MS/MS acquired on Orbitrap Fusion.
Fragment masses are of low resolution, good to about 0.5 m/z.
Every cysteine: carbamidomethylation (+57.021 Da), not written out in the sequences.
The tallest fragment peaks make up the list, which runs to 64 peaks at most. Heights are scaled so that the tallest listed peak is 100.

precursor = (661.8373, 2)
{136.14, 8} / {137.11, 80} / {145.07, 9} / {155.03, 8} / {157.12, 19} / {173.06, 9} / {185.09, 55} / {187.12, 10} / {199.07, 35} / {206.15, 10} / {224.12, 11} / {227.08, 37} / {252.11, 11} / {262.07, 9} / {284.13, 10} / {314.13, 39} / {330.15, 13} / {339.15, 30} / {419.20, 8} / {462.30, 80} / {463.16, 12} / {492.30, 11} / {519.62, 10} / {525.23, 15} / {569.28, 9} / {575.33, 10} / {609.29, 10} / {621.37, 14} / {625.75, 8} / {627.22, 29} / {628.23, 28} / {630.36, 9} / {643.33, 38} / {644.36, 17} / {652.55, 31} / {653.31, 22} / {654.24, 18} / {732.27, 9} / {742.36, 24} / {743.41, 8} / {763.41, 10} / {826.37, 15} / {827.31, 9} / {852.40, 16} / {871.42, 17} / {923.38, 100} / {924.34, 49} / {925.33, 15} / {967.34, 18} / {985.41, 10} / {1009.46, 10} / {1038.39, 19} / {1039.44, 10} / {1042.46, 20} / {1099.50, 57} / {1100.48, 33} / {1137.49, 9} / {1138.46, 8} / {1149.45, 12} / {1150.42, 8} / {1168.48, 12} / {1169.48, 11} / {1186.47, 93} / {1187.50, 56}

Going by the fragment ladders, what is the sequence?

The precursor has m/z 661.8373 and charge 2+, which gives a neutral mass of 1321.660 Da.

We read the y series from the C-terminus, starting from water plus a proton (19.018):
y 185.09: +166.07 = a stretch that the mass alone does not identify
y 314.13: +129.04 = E
y 643.33: +329.20 = a stretch that the mass alone does not identify
y 742.36: +99.03 = V
y 871.42: +129.06 = E
y 985.41: +113.99 = N
y 1042.46: +57.05 = G
y 1099.50: +57.04 = G
y 1186.47: +86.97 = S
Intact peptide (MH+) less the final y ion: 136.20 = a stretch that the mass alone does not identify

b ions in order from the N-terminus, measured from a proton (1.007):
b 224.12: +223.11 = a stretch that the mass alone does not identify
b 1009.46: +785.34 = a stretch that the mass alone does not identify
What is left from the last b ion to MH+ less water: 295.20 = a stretch that the mass alone does not identify

These singly charged ions give only part of the sequence: [136.20 Da]SGGNEV[329.20 Da]E[166.07 Da].

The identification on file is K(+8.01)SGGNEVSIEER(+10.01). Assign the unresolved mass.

K(+8.01) weighs 136.109, for the gap of 136.20.
SIE weighs 329.159, for the gap of 329.20.
R(+10.01) weighs 166.109, for the gap of 166.07.
Peptide mass: 1321.659 Da (calculated).

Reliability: very strong, 99%
Fragment matches: y1 (185.09), y2 (314.13), y5 (643.33), y6 (742.36), y7 (871.42), y8 (985.41), y9 (1042.46), y10 (1099.50), y11 (1186.47), b2 (224.12), b10 (1009.46), y11-H2O (1168.48), b2-H2O (206.15), a9 (852.40), prec-H2O²⁺ (652.55), y5 isotope (644.36), y6 isotope (743.41), y10 isotope (1100.48), y11 isotope (1187.50)